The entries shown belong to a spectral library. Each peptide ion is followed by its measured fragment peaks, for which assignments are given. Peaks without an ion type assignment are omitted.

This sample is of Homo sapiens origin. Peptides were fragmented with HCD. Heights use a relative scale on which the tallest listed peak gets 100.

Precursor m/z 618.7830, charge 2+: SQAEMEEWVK
(129.103,14) "y1-H2O",
(130.087,7) "y1-NH3",
(147.113,15) "y1",
(159.092,7) "Imm-W",
(173.093,7) "AE-CO internal",
(188.104,5) "a2",
(198.088,6) "b2-H2O",
(199.072,19) "b2-NH3",
(201.087,6) "AE internal",
(216.098,91) "b2",
(246.183,10) "y2",
(259.092,7) "EE internal",
(261.092,9) "EM internal",
(287.135,20) "b3",
(390.134,15) "EME internal",
(432.262,19) "y3",
(561.304,19) "y4",
(566.262,6) "y9-H2O^2",
(576.211,6) "MEEW internal",
(690.349,16) "y5",
(821.390,36) "y6",
(950.430,31) "y7",
(1021.467,100) "y8",
(1132.502,11) "y9-NH3"
Confidence: 99%

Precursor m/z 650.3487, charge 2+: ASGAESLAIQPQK
(101.072,11) "Imm-Q",
(102.056,11) "Imm-E",
(129.066,14) "GA internal",
(129.103,33) "y1-H2O",
(130.087,9) "y1-NH3",
(147.113,22) "y1",
(159.077,12) "b2",
(183.113,9) "SL-H2O internal",
(198.088,33) "b3-H2O",
(201.124,12) "SL internal",
(216.099,33) "b3",
(217.082,10) "ES internal",
(226.119,26) "QP internal",
(258.145,9) "y2-NH3",
(259.141,15) "a4",
(287.136,12) "b4",
(312.156,12) "ESL-H2O internal",
(330.167,9) "ESL internal",
(345.141,11) "SGAE internal",
(372.225,100) "y3",
(482.273,13) "y4-H2O",
(483.256,19) "y4-NH3",
(500.284,11) "y4",
(613.365,14) "y5",
(684.404,40) "y6",
(797.490,19) "y7",
(884.521,54) "y8",
(1013.563,26) "y9",
(1141.627,9) "y11"
Confidence: 99%